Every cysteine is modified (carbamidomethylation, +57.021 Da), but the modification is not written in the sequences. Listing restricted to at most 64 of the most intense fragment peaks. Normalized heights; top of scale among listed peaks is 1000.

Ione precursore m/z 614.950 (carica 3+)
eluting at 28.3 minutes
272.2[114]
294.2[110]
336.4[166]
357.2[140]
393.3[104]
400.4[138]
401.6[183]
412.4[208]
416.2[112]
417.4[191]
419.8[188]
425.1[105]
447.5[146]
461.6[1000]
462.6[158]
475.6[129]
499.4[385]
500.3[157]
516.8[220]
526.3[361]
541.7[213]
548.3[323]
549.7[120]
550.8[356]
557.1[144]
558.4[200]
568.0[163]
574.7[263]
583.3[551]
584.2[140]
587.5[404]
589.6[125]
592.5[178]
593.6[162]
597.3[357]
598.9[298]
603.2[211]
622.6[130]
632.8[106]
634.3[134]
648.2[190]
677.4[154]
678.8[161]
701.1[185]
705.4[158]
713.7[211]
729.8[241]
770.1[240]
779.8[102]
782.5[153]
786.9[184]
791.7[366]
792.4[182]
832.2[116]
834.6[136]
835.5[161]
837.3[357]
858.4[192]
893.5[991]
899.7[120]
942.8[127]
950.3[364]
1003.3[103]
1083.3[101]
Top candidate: M(+15.99)NFKDQGITDEMLER
Assignment confidence: secure, 99%
Modifications: oxidation on M1
Formula: C76H123N21O28S2
Theoretical neutral mass: 1841.8288 Da
Share of listed intensity explained: 25%
Backbone bonds with an ion: 7 of 14
From protein: Aldehyde-alcohol dehydrogenase (C8U37_1337, A0A2T5I843)
Residues the ladder does not order: M1-N2, F3-G7, L13-R15
Labelled peaks: 417.4 is y3+ +LER, 548.3 is y4+ +M, 677.4 is y5+ +E, 792.4 is y6+ +D, 893.5 is y7+ +T, 447.5 is y7++, 791.7 is y13++, 837.3 is b7+, 950.3 is b8+ +I, 526.3 is b9++ +T, 634.3 is b5-H2O+

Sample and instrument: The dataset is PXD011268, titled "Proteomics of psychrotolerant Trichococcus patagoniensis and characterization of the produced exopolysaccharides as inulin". Material from Trichococcus patagoniensis was analysed. Experimental condition: strain: DSM 18806T; material: cells; treatment: growth at 30 °C; extract: French press lysate, in-gel tryptic digest; fraction: gel slice d. The digestion used trypsin. These are CID spectra acquired on LTQ Orbitrap. Low-resolution MS/MS; allow 0.5 m/z on fragment masses.